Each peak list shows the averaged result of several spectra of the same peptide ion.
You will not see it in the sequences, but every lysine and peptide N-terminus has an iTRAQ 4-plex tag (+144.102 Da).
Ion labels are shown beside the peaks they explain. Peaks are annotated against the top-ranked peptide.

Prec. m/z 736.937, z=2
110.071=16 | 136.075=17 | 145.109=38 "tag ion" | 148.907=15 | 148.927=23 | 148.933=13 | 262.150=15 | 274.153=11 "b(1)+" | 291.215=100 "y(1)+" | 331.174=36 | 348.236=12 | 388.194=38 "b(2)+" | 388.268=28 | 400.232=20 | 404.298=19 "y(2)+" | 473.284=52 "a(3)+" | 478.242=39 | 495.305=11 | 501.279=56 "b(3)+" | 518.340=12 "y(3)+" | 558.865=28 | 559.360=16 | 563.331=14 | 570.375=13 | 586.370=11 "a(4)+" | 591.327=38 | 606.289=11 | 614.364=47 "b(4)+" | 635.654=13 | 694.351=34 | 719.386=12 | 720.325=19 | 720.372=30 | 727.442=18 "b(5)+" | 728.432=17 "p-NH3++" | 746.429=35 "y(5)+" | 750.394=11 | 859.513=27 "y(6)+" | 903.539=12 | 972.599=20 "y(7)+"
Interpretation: ENILINNNIK
Estimated probability: 99%
Elemental formula: C59[13C]6H113N17[15N]2O19

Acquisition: Source organism: Plasmodium falciparum. Dissociation method: HCD.